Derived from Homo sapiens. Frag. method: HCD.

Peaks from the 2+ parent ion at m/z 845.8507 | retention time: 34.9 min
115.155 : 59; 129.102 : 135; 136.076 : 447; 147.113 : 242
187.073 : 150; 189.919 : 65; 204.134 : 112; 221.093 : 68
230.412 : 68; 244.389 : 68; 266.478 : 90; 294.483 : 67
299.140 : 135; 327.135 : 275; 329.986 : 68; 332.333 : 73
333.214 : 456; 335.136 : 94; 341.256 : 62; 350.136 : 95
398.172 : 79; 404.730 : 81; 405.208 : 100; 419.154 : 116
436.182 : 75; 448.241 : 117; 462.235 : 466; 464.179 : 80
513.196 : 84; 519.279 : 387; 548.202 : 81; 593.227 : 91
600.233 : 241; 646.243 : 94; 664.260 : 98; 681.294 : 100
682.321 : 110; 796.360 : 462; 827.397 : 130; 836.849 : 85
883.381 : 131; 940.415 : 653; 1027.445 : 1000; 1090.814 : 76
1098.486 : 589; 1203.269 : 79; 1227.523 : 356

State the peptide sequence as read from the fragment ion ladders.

Given a precursor m/z of 845.8507 and a charge of 2+, the neutral mass equals 1689.687 Da.

y series, reading in from the C-terminus, initial value water plus a proton (19.018):
y1 147.113: +128.095 = K
y2 204.134: +57.021 = G
y(n) 405.208: +201.074 = perhaps N + S (order unknown)
y(n) 462.235: +57.027 = G
y(n) 682.321: +220.086 = perhaps G + Y (order unknown)
y(n) 796.360: +114.039 = tentatively N, or G + G
y(n) 883.381: +87.021 = S
y(n) 940.415: +57.034 = G
y(n) 1027.445: +87.030 = S
y(n) 1098.486: +71.041 = A
y(n) 1227.523: +129.037 = E
Beyond the last y ion, up to the whole peptide (MH+): 463.17 = a stretch that the mass alone does not identify

b-ion series, N-terminus onward, starting at 1.007 (a proton):
b2 221.093: +220.086 = perhaps G + Y (order unknown)
b(n) 335.136: +114.043 = tentatively N, or G + G
b(n) 464.179: +129.043 = E
b(n) 593.227: +129.048 = E
b(n) 664.260: +71.033 = A

The steps fix [gap 220.086][gap 114.043]EEASGS[gap 114.039][gap 220.086]G[gap 201.074]GK, where a mass stands for residues that they leave open.

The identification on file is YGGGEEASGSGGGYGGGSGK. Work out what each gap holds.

The gap of 220.086 is YG, calculated 220.085.
The gap of 114.043 is GG, calculated 114.043.
The gap of 114.039 is GG, calculated 114.043.
The gap of 220.086 is GY, calculated 220.085.
The gap of 201.074 is GGS, calculated 201.075.
The whole peptide comes to 1689.687 Da, against 1689.687 measured.

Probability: 99%
Annotated peaks: y1 +K = 147.113; y2 +G = 204.134; y5 +GGS = 405.208; y6 +G = 462.235; y8 +GY = 682.321; y10 +GG = 796.360; y11 +S = 883.381; y12 +G = 940.415; y13 +S = 1027.445; y14 +A = 1098.486; y15 +E = 1227.523; b2 +YG = 221.093; b4 +GG = 335.136; b5 +E = 464.179; b6 +E = 593.227; b7 +A = 664.260; y1-H2O = 129.102; b7-H2O = 646.243; a5 = 436.182; prec-H2O++ = 836.849; int. GE = 187.073; immonium Y = 136.076